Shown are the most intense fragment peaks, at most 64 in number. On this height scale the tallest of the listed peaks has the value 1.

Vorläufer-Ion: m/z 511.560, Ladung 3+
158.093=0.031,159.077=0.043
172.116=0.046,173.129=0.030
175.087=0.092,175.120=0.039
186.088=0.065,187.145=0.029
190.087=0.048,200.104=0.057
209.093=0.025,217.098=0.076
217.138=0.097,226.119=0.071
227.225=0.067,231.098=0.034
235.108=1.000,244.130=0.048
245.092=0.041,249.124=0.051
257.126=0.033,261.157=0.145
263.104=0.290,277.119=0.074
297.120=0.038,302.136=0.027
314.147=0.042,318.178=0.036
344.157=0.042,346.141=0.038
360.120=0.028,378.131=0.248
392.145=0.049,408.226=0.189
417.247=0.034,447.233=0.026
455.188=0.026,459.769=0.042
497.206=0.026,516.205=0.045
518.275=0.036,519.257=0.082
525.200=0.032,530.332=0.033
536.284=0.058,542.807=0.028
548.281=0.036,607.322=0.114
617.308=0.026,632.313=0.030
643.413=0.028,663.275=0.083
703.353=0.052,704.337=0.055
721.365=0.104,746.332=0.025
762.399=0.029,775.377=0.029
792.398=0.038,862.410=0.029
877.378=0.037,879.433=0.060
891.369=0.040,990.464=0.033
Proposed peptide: DFDFESANAQFNK (0.99)
Share of listed intensity explained: 69%
Measured neutral mass: 1531.658 Da
Assignments: AN-28 internal 158.093 | SA internal 159.077 | AN internal 186.088 | AQ internal 200.104 | a2 235.108 | y2-17 244.130 | b2-18 245.092 | FE-28 internal 249.124 | ANA internal 257.126 | y2 261.157 | b2 263.104 | FE internal 277.119 | NAQ internal 314.147 | SANA internal 344.157 | b3-18 360.120 | b3 378.131 | DFE internal 392.145 | y3 408.226 | a4 497.206 | y4-18 518.275 | y4-17 519.257 | b4 525.200 | y4 536.284 | y5 607.322 | y6-17 704.337 | y6 721.365 | y7-17 775.377 | y7 792.398 | y8-17 862.410 | y8 879.433 | y9-18 990.464

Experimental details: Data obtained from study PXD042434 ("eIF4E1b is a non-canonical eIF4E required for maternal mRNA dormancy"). Organism(s): Danio rerio. Protein cleavage by trypsin. The peptide ions were fragmented by HCD.